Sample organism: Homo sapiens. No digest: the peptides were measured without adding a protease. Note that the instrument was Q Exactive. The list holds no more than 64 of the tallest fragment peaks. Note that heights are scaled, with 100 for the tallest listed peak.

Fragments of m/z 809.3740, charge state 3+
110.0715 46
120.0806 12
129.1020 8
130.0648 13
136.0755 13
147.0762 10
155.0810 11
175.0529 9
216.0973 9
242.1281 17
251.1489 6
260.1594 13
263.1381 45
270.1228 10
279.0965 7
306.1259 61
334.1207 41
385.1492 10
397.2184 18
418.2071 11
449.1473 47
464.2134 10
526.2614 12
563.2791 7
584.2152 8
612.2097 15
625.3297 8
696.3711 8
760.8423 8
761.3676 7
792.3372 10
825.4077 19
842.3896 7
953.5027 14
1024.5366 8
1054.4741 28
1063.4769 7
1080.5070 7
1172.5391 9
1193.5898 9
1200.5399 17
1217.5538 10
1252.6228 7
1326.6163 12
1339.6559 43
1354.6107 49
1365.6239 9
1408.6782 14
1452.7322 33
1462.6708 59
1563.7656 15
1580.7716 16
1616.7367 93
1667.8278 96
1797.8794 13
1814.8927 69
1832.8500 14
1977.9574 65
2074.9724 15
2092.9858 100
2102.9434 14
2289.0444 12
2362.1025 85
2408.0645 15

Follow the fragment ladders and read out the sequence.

Neutral mass 2425.100 Da (precursor m/z 809.3740, 3+).

y series, C-terminal end first, starting from the mass of water plus a proton (19.018):
y1 147.0762: +128.0584 = Q
y2 260.1594: +113.0832 = L/I
y3 397.2184: +137.0590 = H
y4 526.2614: +129.0430 = E
y5 625.3297: +99.0683 = V
y6 696.3711: +71.0414 = A
y7 825.4077: +129.0366 = E
y8 953.5027: +128.0950 = K
y9 1024.5366: +71.0339 = A
y11 1252.6228: +228.0862 = a gap that could be M + P, or N + N
y12 1339.6559: +87.0331 = S
y13 1452.7322: +113.0763 = L/I
y15 1667.8278: +215.0956 = a gap that could be N + T, or Q + S
y16 1814.8927: +147.0649 = F
y17 1977.9574: +163.0647 = Y
y18 2092.9858: +115.0284 = D
Last y ion to MH+: 333.12 = a gap that could be M(+15.99) + W

b series, reading in from the N-terminus, initial value a proton (1.007):
b2 334.1207: +333.1134 = a gap that could be M(+15.99) + W
b3 449.1473: +115.0266 = D
b4 612.2097: +163.0624 = Y

Together the steps give {333.1134}DYF{215.0956}LS{228.0862}AKEAVEHLQ, with each open stretch written as its mass. Leu and Ile weigh the same, so both are written L.

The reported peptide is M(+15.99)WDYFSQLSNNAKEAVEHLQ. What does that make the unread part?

M(+15.99)W accounts for the 333.1134 gap (calc. 333.115).
SQ accounts for the 215.0956 gap (calc. 215.091).
NN accounts for the 228.0862 gap (calc. 228.086).
Calculated mass 2425.101 Da; observed 2425.100 Da.

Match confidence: secure
Peak identities: 147.0762 y1; 260.1594 y2; 397.2184 y3; 526.2614 y4; 625.3297 y5; 696.3711 y6; 825.4077 y7; 953.5027 y8; 1024.5366 y9; 1252.6228 y11; 1339.6559 y12; 1452.7322 y13; 1667.8278 y15; 1814.8927 y16; 1977.9574 y17; 2092.9858 y18; 334.1207 b2; 449.1473 b3; 612.2097 b4; 1563.7656 y14-NH3; 1797.8794 y16-NH3; 2074.9724 y18-H2O; 270.1228 b2-CH4SO; 385.1492 b3-CH4SO; 2102.9434 b18-CH4SO; 306.1259 a2; 584.2152 a4; 216.0973 int SQ; 251.1489 int HL; 279.0965 int DY; 110.0715 immonium H; 120.0806 immonium F; 136.0755 immonium Y